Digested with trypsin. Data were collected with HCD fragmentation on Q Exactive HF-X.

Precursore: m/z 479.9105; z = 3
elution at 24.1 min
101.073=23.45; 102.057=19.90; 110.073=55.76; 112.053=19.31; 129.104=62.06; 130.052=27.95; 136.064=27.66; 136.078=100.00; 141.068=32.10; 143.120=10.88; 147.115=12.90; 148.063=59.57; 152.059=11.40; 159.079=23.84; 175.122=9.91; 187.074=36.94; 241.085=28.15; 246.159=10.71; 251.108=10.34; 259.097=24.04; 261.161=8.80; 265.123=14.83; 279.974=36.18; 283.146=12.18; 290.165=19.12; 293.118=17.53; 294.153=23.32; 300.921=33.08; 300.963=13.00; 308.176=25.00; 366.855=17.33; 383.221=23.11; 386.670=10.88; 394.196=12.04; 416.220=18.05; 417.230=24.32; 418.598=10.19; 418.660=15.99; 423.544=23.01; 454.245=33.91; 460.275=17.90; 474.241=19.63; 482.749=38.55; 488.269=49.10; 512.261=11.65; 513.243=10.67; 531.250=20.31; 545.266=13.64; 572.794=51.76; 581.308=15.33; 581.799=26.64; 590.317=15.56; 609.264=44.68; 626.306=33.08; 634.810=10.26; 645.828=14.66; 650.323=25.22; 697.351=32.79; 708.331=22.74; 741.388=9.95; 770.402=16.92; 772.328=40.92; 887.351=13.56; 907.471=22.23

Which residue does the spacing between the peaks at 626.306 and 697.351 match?
Measured gap 71.045 versus residue mass 71.037: a match to alanine (A).

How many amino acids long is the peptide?
13 residues in total.

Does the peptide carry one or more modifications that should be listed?
None to report.

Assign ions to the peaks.
102.057 = Imm-E, 110.073 = Imm-H, 175.122 = y(1), 246.159 = y(2), 283.146 = b(3)-H2O, 383.221 = y(3), 416.220 = int. GKET, 454.245 = y(8)^2+, 474.241 = precursor-NH3^3+, 512.261 = y(4), 513.243 = b(5)-H2O, 531.250 = b(5), 626.306 = y(5), 697.351 = y(6), 741.388 = b(7), 907.471 = y(8)

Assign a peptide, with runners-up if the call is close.
DGKETPLANEHAR
Est. probability: 90%

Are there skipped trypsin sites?
The count is 1, after K3.

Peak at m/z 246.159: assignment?
Assignment for m/z 246.159: y(2), i.e. the last 2 residues (AR), charge 1+.

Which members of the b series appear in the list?
b5 and b7.